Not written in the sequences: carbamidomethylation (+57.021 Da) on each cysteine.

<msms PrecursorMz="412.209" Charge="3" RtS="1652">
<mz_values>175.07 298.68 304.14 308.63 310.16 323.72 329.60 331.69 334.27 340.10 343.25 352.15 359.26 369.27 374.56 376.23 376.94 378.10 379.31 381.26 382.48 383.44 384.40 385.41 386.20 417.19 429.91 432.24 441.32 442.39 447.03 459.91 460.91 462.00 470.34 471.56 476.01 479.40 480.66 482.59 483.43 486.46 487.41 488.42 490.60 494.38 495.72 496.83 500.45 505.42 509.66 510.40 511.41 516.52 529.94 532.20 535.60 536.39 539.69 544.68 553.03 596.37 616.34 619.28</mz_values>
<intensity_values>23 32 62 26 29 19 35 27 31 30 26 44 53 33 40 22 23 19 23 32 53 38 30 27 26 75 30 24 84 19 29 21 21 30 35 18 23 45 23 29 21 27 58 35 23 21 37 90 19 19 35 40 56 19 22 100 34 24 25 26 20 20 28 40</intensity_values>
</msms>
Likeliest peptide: KMVQESDLER - near certain, 99%
Mods: none
Chemical formula: C50H87N15O19S
Explained intensity: 24%
Precursor neutral mass: 1233.605 Da
Order not shown by the fragments: K1-V3
Assignments:
- y1+, 175.07
- y2+, 304.14
- b5++, 308.63
- y5++, 310.16
- b6++, 352.15
- b3+, 359.26
- y6++, 374.56
- y3+, 417.19
- y4+, 532.20
- b5+, 616.34
- y5+, 619.28

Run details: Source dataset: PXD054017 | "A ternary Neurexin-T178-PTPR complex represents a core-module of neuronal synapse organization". Species listed for the study: Mus musculus and Rattus norvegicus. Sample conditions: material: brain membrane fraction; genotype: NRX3 knockout; treatment: affinity purification with anti-NRX3; method: Orbitrap Elite, CID top10. The peptides result from digestion with trypsin. Fragmented using CID. Expect fragment mass errors of up to 0.5 m/z.